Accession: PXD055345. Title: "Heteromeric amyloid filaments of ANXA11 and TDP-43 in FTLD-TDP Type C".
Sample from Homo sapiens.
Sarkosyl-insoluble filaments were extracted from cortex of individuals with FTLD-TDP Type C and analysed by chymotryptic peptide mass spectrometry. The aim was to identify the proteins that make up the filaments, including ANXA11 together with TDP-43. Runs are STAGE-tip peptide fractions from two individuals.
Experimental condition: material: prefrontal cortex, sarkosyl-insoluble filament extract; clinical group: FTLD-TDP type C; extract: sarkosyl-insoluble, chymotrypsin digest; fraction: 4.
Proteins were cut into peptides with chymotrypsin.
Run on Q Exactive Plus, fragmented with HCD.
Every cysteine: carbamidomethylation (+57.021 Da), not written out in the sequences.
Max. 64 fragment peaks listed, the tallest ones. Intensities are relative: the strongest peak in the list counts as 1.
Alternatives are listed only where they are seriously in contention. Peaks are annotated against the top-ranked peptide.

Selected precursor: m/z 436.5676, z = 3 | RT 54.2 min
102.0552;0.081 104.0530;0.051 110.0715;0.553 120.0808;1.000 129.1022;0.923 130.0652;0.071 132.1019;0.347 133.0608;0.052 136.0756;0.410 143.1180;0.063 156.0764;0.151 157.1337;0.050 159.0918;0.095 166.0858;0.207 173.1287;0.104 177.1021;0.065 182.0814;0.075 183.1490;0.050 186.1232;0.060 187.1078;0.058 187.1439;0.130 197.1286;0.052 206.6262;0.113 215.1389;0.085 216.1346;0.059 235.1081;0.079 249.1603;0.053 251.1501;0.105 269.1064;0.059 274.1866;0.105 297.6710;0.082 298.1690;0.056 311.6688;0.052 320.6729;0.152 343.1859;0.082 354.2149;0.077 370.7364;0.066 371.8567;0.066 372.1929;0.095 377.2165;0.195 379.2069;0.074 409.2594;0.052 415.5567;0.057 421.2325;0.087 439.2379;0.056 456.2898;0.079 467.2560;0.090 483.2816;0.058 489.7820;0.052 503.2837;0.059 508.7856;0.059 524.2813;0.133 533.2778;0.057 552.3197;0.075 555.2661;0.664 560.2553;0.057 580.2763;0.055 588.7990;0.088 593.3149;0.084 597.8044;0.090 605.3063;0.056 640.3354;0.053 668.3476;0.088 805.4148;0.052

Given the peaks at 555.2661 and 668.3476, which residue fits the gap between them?
Spacing 113.0815 -> leucine or isoleucine (L/I), residue mass 113.0841.

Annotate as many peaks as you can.
132.1019 = y1, 503.2837 = y4, 640.3354 = y5, 320.6729 = y5^2, 377.2165 = y6^2, 343.1859 = b2, 555.2661 = b4, 668.3476 = b5, 805.4148 = b6, 467.2560 = b7^2, 524.2813 = b8^2, 588.7990 = b9^2, 311.6688 = y5-18^2, 580.2763 = b9-17^2, 102.0552 = imm(E), 110.0715 = imm(H), 159.0918 = imm(W)

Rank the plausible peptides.
1) RWPDLHKNEL | 0.99

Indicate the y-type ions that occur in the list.
y1, y4, y5 and y6.